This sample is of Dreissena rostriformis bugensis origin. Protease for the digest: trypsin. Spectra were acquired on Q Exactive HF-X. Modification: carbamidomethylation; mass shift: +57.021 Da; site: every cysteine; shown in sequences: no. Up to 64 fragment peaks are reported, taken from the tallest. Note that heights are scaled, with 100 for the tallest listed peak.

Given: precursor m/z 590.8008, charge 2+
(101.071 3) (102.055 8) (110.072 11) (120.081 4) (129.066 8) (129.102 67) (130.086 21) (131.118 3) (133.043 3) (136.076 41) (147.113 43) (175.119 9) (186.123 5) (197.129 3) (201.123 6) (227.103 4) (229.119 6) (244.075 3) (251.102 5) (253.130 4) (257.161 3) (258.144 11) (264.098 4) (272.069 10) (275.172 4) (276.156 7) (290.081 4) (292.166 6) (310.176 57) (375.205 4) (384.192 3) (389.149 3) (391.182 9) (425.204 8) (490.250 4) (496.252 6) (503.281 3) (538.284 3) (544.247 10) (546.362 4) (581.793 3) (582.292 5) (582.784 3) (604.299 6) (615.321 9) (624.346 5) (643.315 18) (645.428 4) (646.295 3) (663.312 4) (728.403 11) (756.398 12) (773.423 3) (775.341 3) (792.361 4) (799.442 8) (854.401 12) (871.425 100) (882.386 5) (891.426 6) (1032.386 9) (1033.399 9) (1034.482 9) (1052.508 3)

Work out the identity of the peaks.
147.113 [y1], 310.176 [y2], 425.204 [y3], 538.284 [y4], 544.247 [b5], 643.315 [b6], 756.398 [b7], 871.425 [b8], 1034.482 [b9], 129.102 [y1-H2O], 130.086 [y1-NH3], 292.166 [y2-H2O], 854.401 [b8-NH3], 615.321 [a6], 728.403 [a7], 581.793 [p-H2O^2+], 582.292 [p-NH3^2+], 201.123 [int LD-CO], 229.119 [int LD], 102.055 [E immonium], 136.076 [Y immonium]

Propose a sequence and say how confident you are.
RGENSVLDYK [high, 99%]
Likely co-fragmented peptide: RVTECEEEIKGYTR (3+), giving 175.119 [y1], 496.252 [y4], 624.346 [y5], 646.295 [b5], 775.341 [b6]